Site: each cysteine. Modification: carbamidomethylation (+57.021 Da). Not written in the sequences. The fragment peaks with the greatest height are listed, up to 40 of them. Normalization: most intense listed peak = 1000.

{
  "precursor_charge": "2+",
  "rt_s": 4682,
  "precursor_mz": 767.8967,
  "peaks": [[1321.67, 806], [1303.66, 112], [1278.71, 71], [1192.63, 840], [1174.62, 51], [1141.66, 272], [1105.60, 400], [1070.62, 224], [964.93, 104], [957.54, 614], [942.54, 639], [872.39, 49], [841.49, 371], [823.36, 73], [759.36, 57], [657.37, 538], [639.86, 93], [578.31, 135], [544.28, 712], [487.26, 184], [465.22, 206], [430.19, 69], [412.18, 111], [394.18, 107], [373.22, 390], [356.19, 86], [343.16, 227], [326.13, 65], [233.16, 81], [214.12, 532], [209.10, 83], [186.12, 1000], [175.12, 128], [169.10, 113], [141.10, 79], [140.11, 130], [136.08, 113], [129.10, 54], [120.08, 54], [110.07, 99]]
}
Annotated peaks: {"175.12": "y1+ +R", "373.22": "y3+ +PT", "487.26": "y4+ +N", "544.28": "y5+ +G", "657.37": "y6+ +L", "841.49": "y7+ +K(+56.03)", "942.54": "y8+ +T", "1105.60": "y9+ +Y", "1192.63": "y10+ +S", "1321.67": "y11+ +E", "214.12": "b2+ +NV", "343.16": "b3+ +E", "430.19": "b4+ +S", "356.19": "y3-NH3+", "1174.62": "y10-H2O+", "1303.66": "y11-H2O+", "326.13": "b3-NH3+", "412.18": "b4-H2O+", "186.12": "a2+", "136.08": "immonium Y"}
ID: NVESYTK(+56.03)LGNPTR - 90%
Modifications: propionylation on K7
Molecular formula: C66H107N19O23
Calculated mass: 1533.7787 Da
Mass error: +0.1 ppm
Matched intensity: 73%
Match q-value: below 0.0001
Source protein: Dolichyl-diphosphooligosaccharide--protein glycosyltransferase subunit 1 (RPN1, P04843)
Neutral mass: 1533.779 Da
Order not fixed by the main ion series: N1-V2, P11-T12

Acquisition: Organisms in this study: Escherichia coli and Homo sapiens. Recorded for this sample: strain: A549; material: cells; treatment: no fixation; dose: 1 mM labeling reagent; time: 30 min labeling; medium: Ham's F-12K with 10% FBS. The digestion used trypsin. Setup: Orbitrap Eclipse, HCD.